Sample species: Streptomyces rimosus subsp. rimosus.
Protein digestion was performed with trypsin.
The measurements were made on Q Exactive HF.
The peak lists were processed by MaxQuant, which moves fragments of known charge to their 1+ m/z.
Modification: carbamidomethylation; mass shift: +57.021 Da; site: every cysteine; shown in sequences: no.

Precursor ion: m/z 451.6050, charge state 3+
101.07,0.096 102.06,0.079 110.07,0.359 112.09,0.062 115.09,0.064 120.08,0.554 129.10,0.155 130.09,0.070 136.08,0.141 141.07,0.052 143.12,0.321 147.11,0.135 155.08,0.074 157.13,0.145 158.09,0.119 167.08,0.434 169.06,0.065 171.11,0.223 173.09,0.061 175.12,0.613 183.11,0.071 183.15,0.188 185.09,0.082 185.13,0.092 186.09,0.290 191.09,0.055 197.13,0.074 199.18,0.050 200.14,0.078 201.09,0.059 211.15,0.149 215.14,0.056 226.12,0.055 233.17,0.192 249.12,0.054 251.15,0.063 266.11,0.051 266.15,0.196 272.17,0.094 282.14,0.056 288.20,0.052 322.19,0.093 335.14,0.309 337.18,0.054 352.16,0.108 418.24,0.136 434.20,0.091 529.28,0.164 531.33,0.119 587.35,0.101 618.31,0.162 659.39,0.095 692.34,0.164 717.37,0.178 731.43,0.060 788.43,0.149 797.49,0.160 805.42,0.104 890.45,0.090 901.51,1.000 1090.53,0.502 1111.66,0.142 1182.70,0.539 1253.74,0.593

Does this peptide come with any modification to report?
None to report.

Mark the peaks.
y(1)+ +R 175.12 | y(5)+ 587.35 | y(7)+ +PL 797.49 | y(10)+ +TGR 1111.66 | y(11)+ +A 1182.70 | y(12)+ +A 1253.74 | b(2)+ +VA 171.11 | y(1)-NH3+ 158.09 | a(2)+ 143.12 | E immonium 102.06 | R-NH3 immonium 112.09

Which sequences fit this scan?
VAATGRPLAELVR
Assignment confidence: confident, 99%

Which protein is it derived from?
Phosphoglucosamine mutase (glmM, A0ABY3Z3M7), residues 358 to 370.

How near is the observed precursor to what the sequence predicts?
Using the theoretical m/z of 451.6051, one obtains an error of -0.3 ppm.